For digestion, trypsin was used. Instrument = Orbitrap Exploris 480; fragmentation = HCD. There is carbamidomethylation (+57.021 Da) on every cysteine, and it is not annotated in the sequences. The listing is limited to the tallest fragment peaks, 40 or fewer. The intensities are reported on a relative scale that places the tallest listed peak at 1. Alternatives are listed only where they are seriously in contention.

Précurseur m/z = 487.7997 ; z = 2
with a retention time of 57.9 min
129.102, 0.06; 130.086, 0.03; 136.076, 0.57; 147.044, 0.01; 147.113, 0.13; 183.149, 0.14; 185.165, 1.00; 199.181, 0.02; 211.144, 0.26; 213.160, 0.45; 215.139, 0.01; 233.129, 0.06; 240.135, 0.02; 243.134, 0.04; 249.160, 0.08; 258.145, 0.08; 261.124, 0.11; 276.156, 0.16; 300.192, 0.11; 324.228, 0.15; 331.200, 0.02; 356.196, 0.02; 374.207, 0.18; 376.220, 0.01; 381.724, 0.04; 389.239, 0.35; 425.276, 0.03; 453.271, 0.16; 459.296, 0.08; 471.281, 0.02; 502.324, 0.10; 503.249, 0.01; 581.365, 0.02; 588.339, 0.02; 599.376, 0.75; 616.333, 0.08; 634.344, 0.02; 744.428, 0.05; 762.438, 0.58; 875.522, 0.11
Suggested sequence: VLYPIIEK, firm
PTMs: none
Calculated mass: 973.5848 Da
Precursor error: +0.0 ppm
Intensity explained: 93%
Backbone bonds with an ion: 7 of 7
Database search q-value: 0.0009
Measured neutral mass: 973.585 Da
Residues whose order the peaks leave open: none
Fragment ions:
147.113	y1
276.156	y2
389.239	y3
502.324	y4
599.376	y5
300.192	y5++
762.438	y6
381.724	y6++
875.522	y7
213.160	b2
376.220	b3
129.102	y1-H2O
130.086	y1-NH3
258.145	y2-H2O
581.365	y5-H2O
744.428	y6-H2O
185.165	a2
183.149	int. PI-CO
211.144	int. PI
215.139	int. IE-CO
233.129	int. YP-CO
243.134	int. IE
261.124	int. YP
324.228	int. PII
374.207	int. LYP
453.271	int. PIIE
136.076	Imm-Y